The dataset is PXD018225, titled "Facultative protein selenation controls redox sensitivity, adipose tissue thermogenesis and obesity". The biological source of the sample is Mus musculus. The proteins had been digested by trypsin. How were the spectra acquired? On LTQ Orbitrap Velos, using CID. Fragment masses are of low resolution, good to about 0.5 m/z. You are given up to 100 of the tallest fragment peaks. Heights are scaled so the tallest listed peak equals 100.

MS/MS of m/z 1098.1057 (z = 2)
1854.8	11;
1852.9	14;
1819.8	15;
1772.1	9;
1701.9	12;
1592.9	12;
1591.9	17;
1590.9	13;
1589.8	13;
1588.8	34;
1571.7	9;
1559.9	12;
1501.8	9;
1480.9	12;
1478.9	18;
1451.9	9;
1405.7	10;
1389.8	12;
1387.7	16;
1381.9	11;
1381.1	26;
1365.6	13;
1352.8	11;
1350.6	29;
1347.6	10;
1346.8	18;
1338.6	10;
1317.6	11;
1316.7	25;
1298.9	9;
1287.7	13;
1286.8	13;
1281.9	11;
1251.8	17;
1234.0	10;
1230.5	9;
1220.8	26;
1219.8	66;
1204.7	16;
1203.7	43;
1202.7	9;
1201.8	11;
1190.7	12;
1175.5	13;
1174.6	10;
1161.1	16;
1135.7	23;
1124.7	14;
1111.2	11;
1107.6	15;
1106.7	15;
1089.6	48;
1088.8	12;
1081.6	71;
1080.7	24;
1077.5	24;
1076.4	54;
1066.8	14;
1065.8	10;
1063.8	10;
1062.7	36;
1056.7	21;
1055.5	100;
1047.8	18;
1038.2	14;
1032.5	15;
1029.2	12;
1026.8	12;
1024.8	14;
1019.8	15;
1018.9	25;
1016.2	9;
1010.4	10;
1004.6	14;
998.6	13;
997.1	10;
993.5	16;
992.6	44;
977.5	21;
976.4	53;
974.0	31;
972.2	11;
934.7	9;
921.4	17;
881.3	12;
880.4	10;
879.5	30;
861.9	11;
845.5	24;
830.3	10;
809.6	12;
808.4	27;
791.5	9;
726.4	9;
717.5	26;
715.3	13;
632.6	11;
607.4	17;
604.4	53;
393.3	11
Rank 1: [+229.1629]-YTISNALNLMQIC[+125.0477]K[+229.1629]
Probability: 0.99
Modified residues: a TMT 6/10/11-plex tag on the N-terminus, N-ethylmaleimide on C13 and a TMT 6/10/11-plex tag on K14
Formula: C92[13C]8H165N21[15N]2O27S2
Precursor mass error: +3.3 ppm
Explained intensity: 36%
Cleavages seen: 12 of 13
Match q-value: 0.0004
From protein: Ribonuclease P protein subunit p30 (Rpp30, O88796)
Residues: 168-181
Measured neutral mass: 2194.197 Da
Residues whose order the peaks leave open: C13-K14
Assigned peaks: 393.3 [b1], 604.4 [y2], 607.4 [b3], 717.5 [y3], 791.5 [b5-NH3], 808.4 [b5], 809.6 [b5 M+1], 845.5 [y4], 879.5 [b6], 880.4 [b6 M+1], 976.4 [y5], 977.5 [y5 M+1], 992.6 [b7], 993.5 [b7 M+1], 1106.7 [b8], 1203.7 [y7], 1204.7 [y7 M+1], 1219.8 [b9], 1220.8 [b9 M+1], 1316.7 [y8], 1317.6 [y8 M+1], 1387.7 [y9], 1478.9 [b11], 1501.8 [y10], 1588.8 [y11], 1589.8 [y11 M+1], 1591.9 [b12], 1592.9 [b12 M+1], 1701.9 [y12]